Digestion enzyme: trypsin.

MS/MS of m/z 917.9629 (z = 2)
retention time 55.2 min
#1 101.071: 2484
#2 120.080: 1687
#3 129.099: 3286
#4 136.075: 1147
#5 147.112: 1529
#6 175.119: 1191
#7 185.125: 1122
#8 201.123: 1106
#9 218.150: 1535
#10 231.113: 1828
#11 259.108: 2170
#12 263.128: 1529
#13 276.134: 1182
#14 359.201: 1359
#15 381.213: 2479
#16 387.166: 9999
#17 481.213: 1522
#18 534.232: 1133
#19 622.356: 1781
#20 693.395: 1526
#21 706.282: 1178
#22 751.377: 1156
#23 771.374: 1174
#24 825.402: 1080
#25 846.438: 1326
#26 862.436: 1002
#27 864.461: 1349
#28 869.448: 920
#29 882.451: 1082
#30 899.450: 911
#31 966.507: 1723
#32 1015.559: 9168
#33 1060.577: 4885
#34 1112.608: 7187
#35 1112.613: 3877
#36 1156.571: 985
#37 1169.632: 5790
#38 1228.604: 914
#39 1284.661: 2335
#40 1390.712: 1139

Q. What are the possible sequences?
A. QFQFDGPPPQAGAIYAK
Posterior probability: 0.99
Next best: none

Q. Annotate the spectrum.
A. {"y_1 +K": 147.112, "y_2 +A": 218.150, "y_3 +Y": 381.213, "y_6 +GAI": 622.356, "y_7 +A": 693.395, "y_10 +PPQ": 1015.559, "y_11 +P": 1112.608, "y_12 +G": 1169.632, "y_13 +D": 1284.661, "b_2 +QF": 276.134, "y_2-NH3": 201.123, "b_2-NH3": 259.108, "b_3-NH3": 387.166, "b_4-NH3": 534.232, "b_6-NH3": 706.282, "a_1": 101.071, "Imm-F": 120.080, "Imm-Y": 136.075}